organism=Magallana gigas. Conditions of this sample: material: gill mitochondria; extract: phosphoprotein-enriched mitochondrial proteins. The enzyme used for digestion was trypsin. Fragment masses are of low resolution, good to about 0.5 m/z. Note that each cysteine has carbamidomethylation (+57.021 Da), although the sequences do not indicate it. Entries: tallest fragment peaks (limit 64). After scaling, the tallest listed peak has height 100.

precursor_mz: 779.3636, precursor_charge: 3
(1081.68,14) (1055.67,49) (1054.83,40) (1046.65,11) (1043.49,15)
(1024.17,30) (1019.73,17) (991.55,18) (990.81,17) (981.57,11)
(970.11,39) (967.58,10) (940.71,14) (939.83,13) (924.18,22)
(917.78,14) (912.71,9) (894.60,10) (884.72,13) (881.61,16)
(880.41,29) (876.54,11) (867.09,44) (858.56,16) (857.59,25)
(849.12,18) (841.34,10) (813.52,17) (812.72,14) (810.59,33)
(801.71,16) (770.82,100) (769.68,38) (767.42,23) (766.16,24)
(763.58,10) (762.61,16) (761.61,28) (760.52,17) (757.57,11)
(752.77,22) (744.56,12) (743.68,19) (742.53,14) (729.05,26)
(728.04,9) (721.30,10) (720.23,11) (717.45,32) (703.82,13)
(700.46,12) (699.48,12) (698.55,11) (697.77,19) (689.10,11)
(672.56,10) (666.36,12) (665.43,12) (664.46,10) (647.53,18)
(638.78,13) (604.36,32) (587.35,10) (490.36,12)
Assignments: 867.09: b14++; 810.59: b13++; 604.36: y5; 717.45: y6; 1024.17: b17++; 880.41: y7; 729.05: b12++; 924.18: b15++; 647.53: b11++; 881.61: y7 isotope; 1043.49: y8; 1081.68: b18++; 490.36: y4; 664.46: b5; 967.58: b16++
Top candidate: SREYQLNDSAEYYLNSLDR
Certainty: 0.99
Intensity explained: 28% | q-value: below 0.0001 | Precursor neutral mass: 2335.069 Da